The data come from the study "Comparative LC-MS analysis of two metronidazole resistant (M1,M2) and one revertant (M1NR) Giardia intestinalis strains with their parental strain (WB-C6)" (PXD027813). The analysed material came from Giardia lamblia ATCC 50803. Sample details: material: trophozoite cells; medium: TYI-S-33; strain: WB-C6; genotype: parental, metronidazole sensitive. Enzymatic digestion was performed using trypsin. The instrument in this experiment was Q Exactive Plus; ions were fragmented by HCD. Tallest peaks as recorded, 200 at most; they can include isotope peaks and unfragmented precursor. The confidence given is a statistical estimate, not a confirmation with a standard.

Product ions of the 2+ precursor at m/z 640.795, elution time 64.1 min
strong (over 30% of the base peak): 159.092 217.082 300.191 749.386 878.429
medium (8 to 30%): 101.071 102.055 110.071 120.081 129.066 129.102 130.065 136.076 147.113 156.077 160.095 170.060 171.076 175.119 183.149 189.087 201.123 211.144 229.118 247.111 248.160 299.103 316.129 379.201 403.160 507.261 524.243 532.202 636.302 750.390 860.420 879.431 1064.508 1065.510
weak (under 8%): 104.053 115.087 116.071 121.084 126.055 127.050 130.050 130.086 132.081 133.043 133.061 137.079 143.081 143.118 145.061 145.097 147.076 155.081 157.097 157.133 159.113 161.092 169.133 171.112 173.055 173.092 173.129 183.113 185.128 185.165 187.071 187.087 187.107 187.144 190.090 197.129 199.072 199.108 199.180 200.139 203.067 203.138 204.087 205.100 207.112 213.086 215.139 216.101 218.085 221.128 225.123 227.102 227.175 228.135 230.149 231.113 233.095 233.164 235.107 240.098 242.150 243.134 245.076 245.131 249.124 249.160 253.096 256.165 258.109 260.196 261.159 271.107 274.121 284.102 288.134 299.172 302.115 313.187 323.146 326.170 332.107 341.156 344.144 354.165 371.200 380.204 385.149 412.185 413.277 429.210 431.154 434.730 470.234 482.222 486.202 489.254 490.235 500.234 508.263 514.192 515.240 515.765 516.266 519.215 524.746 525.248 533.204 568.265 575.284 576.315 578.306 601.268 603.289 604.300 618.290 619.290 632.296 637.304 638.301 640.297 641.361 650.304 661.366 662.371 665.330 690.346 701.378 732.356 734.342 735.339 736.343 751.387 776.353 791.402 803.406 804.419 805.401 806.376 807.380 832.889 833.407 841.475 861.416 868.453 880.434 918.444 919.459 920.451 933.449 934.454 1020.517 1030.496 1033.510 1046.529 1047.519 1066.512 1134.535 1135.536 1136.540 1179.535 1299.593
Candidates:
1. TDWEIEQMTK, 0.99
Modifications: none
Chemical formula: C55H85N13O20S
Calculated mass: 1279.5755 Da
Explained intensity: 51%
Backbone bonds with an ion: 9 of 9
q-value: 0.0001
Protein's organism: Giardia intestinalis
Identified fragments:
ion	m/z
Q immonium	101.071
E immonium	102.055
M immonium	104.053
y1-H2O	129.102
y1-NH3	130.086
y1	147.113
W immonium	159.092
W immonium isotope	160.095
a2	189.087
a2 isotope	190.090
b2-H2O	199.072
MT-CO internal	205.100
EI-CO internal	215.139
b2	217.082
b2 isotope	218.085
EI-H2O internal	225.123
y2-H2O	230.149
MT internal	233.095
EQ-H2O internal	240.098
EI internal	243.134
y2	248.160
EQ internal	258.109
DW-CO internal	274.121
WE-CO internal	288.134
DW internal	302.115
WE internal	316.129
y3	379.201
y3 isotope	380.204
b3-H2O	385.149
b3	403.160
WEI internal	429.210
DWE internal	431.154
y4-H2O	489.254
y4-NH3	490.235
EIEQ internal	500.234
y4	507.261
y4 isotope	508.263
b4-H2O	514.192
y8-NH3++	524.243
y8-NH3++ isotope	524.746
y8-NH3++ 2nd isotope	525.248
b4	532.202
b4 isotope	533.204
y5-H2O	618.290
y5-H2O isotope	619.290
y5	636.302
y5 isotope	637.304
y6-NH3	732.356
y6	749.386
y6 isotope	750.390
y6 2nd isotope	751.387
y7-H2O	860.420
y7-H2O isotope	861.416
y7	878.429
y7 isotope	879.431
y7 2nd isotope	880.434
y8	1064.508
y8 isotope	1065.510
y8 2nd isotope	1066.512
y9	1179.535